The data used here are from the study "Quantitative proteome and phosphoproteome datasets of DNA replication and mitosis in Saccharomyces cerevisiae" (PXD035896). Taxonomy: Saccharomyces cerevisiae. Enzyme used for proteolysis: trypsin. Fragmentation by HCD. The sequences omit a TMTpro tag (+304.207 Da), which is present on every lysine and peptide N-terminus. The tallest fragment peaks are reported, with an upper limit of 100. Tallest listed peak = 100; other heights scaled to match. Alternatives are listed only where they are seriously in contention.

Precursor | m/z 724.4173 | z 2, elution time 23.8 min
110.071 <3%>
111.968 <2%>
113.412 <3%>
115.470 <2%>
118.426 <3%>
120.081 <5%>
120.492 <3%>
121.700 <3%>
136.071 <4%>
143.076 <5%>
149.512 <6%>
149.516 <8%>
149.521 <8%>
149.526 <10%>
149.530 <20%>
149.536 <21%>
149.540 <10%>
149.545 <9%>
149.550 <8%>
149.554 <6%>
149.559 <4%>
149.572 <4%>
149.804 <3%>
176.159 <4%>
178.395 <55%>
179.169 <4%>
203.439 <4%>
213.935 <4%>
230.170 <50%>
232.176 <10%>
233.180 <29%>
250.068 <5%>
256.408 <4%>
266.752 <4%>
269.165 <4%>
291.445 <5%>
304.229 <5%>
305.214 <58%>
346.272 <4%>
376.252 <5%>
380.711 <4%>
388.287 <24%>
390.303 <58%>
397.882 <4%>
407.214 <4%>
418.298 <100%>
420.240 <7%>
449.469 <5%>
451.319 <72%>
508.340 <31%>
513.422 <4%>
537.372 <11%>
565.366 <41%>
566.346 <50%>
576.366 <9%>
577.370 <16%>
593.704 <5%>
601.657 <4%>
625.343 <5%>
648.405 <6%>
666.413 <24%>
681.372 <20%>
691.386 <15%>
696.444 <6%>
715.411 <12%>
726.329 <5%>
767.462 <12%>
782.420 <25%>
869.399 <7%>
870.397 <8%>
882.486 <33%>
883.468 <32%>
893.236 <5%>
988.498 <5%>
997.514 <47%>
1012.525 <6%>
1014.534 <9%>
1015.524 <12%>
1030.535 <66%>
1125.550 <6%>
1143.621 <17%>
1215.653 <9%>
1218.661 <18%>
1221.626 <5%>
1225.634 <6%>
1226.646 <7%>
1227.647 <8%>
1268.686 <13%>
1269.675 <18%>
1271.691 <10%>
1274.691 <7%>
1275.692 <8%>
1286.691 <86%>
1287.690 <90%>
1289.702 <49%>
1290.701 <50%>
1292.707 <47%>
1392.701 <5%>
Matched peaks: [(451.32, "y1"), (566.35, "y2"), (681.37, "y3"), (782.42, "y4"), (883.47, "y5"), (1030.54, "y6"), (418.30, "b1"), (565.37, "b2"), (666.41, "b3"), (767.46, "b4"), (882.49, "b5"), (997.51, "b6"), (1012.53, "y6-H2O"), (648.41, "b3-H2O"), (390.30, "a1"), (537.37, "a2"), (715.41, "parent-H2O²⁺"), (120.08, "imm(F)"), (305.21, "cleaved tag")]
Putative peptide: IFTTDDK, 0.99
Mods: only the fixed ones | Elemental formula: C53[13C]14H108N10[15N]4O20 | Calculated mass: 1446.8215 Da | Explained intensity: 41% | Cleavages seen: 6 of 6 | Protein: Pyruvate kinase 1 (CDC19, P00549) | Residues: 110-116 | Neutral mass: 1446.820 Da | Specificity: one end was not made by the enzyme | Residues the ladder does not order: none